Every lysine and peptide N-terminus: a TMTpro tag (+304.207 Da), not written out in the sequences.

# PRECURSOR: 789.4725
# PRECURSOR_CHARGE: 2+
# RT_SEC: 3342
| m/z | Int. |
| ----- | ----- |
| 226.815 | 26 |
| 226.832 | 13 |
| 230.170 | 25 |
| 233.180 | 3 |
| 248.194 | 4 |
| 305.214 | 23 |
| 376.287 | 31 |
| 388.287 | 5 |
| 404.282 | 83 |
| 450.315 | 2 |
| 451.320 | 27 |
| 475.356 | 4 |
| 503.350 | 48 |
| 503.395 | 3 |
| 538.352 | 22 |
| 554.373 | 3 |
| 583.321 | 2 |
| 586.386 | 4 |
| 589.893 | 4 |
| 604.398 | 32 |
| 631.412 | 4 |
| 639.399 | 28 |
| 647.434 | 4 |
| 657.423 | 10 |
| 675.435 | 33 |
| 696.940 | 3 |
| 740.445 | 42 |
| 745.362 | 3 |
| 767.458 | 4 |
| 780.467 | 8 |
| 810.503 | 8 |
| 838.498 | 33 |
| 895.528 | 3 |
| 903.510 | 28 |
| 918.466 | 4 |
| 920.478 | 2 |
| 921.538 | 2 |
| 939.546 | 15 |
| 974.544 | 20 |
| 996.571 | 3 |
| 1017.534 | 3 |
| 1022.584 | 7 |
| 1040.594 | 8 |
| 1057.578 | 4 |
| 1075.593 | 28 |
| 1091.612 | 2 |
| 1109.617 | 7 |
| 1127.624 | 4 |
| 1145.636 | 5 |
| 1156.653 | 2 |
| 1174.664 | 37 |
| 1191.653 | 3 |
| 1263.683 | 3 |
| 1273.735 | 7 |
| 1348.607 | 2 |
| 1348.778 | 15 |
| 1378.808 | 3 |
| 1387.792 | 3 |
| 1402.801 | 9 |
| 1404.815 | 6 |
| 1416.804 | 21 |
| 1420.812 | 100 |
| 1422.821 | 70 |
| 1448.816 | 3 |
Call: VVTAYTTSK
Confidence: 99%
Also possible: -
Modifications: only the fixed ones
Monoisotopic mass: 1576.9322 Da
Error: -1.1 ppm
Share of listed intensity explained: 61%
Bond coverage: 8 of 8
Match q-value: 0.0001
Peak identities:
  305.21 tag ion
  376.29 a1
  404.28 b1
  451.32 y1
  475.36 a2
  503.35 b2
  538.35 y2
  586.39 b3-H2O
  604.40 b3
  639.40 y3
  657.42 b4-H2O
  675.44 b4
  740.45 y4
  780.47 prec-H2O^2
  810.50 a5
  838.50 b5
  903.51 y5
  921.54 b6-H2O
  939.55 b6
  974.54 y6
  1022.58 b7-H2O
  1040.59 b7
  1057.58 y7-H2O
  1075.59 y7
  1109.62 b8-H2O
  1127.62 b8
  1156.65 y8-H2O
  1174.66 y8

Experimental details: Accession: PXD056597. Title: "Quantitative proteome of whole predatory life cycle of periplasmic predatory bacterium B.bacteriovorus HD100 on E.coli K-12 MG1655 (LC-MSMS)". Taxon: Bdellovibrio bacteriovorus HD100. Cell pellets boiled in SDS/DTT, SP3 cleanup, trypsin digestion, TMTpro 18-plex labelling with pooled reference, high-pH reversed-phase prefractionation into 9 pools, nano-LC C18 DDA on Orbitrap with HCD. Sample conditions: strain: HD100 and K-12 MG1655; material: cell pellet; genotype: wild type; medium: Ca/HEPES buffer. The digestion used trypsin. For these measurements the instrument was Orbitrap Fusion Lumos.